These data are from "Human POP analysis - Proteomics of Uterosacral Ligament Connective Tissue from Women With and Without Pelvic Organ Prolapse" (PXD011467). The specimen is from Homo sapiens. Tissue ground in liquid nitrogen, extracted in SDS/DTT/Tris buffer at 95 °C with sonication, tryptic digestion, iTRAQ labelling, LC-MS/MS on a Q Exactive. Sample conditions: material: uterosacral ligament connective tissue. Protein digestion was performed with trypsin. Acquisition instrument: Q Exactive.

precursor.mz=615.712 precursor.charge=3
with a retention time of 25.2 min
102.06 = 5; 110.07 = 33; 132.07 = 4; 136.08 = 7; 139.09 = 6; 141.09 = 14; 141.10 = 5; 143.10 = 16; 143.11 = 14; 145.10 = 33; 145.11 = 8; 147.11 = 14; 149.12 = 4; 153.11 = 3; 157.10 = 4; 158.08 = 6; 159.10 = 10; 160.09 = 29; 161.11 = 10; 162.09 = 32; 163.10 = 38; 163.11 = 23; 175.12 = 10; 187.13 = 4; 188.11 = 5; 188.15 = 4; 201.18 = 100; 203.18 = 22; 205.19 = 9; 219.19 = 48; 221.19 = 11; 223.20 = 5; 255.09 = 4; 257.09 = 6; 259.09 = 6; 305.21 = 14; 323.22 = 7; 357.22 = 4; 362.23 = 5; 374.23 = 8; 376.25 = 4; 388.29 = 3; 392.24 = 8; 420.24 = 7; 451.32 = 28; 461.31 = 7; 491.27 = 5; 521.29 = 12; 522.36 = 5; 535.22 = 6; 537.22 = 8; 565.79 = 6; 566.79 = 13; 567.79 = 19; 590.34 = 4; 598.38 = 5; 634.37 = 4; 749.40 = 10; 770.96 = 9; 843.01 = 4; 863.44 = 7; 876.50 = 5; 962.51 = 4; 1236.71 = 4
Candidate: [iTRAQ8plex]-SEIDNVK[iTRAQ8plex]K[iTRAQ8plex]
Match probability: 0.90
PTMs: an iTRAQ 8-plex tag on the N-terminus, an iTRAQ 8-plex tag on K7 and an iTRAQ 8-plex tag on K8
Formula: C60[13C]21H141N20[15N]3O24
Calculated monoisotopic mass: 1844.1135 Da
Explained intensity: 12%
Bond coverage: 7 of 7
Source protein: Keratin, type II cytoskeletal 1 (KRT1, P04264)
Position in protein: 410-417
Protein's organism: Homo sapiens
Precursor neutral mass: 1844.114 Da
Order not fixed by the main ion series: none
Peak identities:
| m/z | ion |
|---|---|
| 451.32 | y1 |
| 305.21 | intact tag |
| 521.29 | b2 |
| 749.40 | b4 |
| 392.24 | b1 |
| 863.44 | b5 |
| 102.06 | imm. E |
| 634.37 | b3 |
| 962.51 | b6 |